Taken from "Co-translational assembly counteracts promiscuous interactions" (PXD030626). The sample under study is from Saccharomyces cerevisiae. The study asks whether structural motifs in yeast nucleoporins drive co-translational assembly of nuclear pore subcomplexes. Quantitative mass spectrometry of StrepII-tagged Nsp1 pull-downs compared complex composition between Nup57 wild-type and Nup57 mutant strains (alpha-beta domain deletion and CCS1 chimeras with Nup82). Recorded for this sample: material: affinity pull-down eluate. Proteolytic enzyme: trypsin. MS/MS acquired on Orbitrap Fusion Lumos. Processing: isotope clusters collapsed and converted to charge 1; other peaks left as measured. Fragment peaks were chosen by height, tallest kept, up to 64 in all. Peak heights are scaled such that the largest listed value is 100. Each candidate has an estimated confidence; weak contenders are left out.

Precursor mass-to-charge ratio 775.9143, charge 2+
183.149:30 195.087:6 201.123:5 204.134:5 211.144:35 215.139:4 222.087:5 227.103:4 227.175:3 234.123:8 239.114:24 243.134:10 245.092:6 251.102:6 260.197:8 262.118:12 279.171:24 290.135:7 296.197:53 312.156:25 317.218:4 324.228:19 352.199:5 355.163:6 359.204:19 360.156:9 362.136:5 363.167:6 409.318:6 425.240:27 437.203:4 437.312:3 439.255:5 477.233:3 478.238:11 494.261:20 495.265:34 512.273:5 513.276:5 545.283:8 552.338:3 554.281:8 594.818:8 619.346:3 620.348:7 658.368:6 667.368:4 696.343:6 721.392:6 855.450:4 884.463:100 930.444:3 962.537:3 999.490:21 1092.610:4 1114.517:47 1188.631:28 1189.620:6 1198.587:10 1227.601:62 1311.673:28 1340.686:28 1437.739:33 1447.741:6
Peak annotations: 183.149 = a2, 211.144 = b2, 215.139 = internal EL-28, 227.103 = internal PE, 227.175 = internal II, 243.134 = internal EL, 324.228 = b3, 359.204 = y3, 409.318 = a4, 437.312 = b4, 439.255 = internal PIID, 545.283 = y4, 552.338 = b5, 554.281 = internal PIIDD, 658.368 = y5, 667.368 = b6, 884.463 = y7, 999.490 = y8, 1114.517 = y9, 1227.601 = y10, 1340.686 = y11, 1437.739 = y12
Leading candidate: IPIIDDPELWPSR
Est. probability: 0.99
Error: +0.0 ppm
Matched intensity: 50%
Backbone bonds with an ion: 9 of 12
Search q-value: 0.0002
Neutral mass: 1549.814 Da
Order not shown by the fragments: P7-E8, P11-R13